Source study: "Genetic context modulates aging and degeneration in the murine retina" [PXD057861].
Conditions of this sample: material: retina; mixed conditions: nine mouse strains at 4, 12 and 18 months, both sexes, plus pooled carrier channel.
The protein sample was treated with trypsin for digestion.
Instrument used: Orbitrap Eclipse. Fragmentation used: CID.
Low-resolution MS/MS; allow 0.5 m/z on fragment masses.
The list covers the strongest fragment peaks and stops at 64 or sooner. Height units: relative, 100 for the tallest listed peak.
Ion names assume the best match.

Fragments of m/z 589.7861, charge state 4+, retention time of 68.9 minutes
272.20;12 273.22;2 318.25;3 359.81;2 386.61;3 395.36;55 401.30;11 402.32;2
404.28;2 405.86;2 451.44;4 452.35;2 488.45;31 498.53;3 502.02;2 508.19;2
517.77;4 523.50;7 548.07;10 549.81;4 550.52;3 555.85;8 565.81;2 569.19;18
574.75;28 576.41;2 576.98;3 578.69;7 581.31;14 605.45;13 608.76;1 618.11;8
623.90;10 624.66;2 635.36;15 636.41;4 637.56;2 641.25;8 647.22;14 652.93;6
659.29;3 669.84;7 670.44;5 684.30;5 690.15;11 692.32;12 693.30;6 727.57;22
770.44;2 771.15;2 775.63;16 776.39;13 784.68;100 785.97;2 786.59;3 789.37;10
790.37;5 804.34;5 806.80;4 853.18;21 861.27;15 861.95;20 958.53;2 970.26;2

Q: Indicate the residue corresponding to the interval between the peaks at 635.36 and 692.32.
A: The gap equals 56.96 and corresponds to glycine (G), which has a residue mass of 57.02.

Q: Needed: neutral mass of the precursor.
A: 2355.115 Da, i.e. (m/z − 1.00728) × 4.

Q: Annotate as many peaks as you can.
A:
| m/z | ion |
|---|---|
| 272.20 | y2+ +PR |
| 401.30 | y3+ +E |
| 488.45 | y4+ +S |
| 635.36 | y5+ +F |
| 318.25 | y5++ |
| 692.32 | y6+ +G |
| 789.37 | y7+ +P |
| 395.36 | y7++ |
| 574.75 | y10++ +EDN |
| 359.81 | b3++ +[TMTpro]-YHI |
| 498.53 | b5++ +YN |
| 548.07 | b6++ +V |
| 669.84 | b8++ +DE |
| 727.57 | b9++ +D |
| 784.68 | b10++ +N |
| 861.27 | b12++ +PG |
| 775.63 | b10-H2O++ |
| 605.45 | b2+ or b7++ |
| 402.32 | y3+ isotope |
| 636.41 | y5+ isotope |
| 693.30 | y6+ isotope |
| 790.37 | y7+ isotope |

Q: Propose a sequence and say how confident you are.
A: [TMTpro]-YHIYNVDEDNPGFSEPR
Confidence: 99%

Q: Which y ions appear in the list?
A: y2, y3, y4, y5, y6, y7 and y10.